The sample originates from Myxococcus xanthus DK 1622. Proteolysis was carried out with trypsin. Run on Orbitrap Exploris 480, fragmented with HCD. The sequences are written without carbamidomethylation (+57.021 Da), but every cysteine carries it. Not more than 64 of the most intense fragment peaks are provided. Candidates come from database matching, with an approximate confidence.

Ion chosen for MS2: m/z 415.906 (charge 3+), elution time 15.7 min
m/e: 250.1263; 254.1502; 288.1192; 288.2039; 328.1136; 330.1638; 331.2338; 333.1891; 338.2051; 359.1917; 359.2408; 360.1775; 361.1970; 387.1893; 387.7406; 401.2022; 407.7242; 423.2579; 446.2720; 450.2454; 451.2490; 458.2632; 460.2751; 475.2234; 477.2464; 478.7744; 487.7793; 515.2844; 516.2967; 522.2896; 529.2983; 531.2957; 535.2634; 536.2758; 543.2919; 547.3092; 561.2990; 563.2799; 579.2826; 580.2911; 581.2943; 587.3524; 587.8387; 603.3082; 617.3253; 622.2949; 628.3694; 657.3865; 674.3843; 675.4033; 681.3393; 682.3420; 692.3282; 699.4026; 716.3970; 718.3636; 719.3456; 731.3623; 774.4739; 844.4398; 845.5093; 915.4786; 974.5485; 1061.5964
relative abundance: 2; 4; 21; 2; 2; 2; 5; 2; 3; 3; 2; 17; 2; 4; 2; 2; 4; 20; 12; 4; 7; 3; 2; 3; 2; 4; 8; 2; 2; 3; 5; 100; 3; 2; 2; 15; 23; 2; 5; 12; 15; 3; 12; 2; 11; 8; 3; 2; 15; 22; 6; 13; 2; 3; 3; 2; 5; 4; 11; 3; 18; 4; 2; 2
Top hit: AISEAVKSELAK
Reliability: secure, 99%
Modified residues: none; Formula: C54H96N14O19; Calculated mass: 1244.6976 Da; Share of listed intensity explained: 56%; Backbone bonds with an ion: 9 of 11; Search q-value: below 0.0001; Protein match: GatB/Yqey domain protein (MXAN_5202, Q1D1W8); Species: Myxococcus xanthus; Order not shown by the fragments: L10-K12
Matched peaks: 254.15 b3-H2O; 288.12 int SEA; 330.16 int ISE; 331.23 y3; 338.21 y6^2; 387.19 int SEAV; 387.74 y7^2; 401.20 b4; 423.26 y8^2; 458.26 int KSEL; 460.28 y4; 478.77 y9-H2O^2; 487.78 y9^2; 522.29 y10-H2O^2; 529.30 y5-H2O; 531.30 y10^2; 547.31 y5; 587.84 y11^2; 657.39 y6-H2O; 675.40 y6; 699.40 b7; 774.47 y7; 845.51 y8; 915.48 b9; 974.55 y9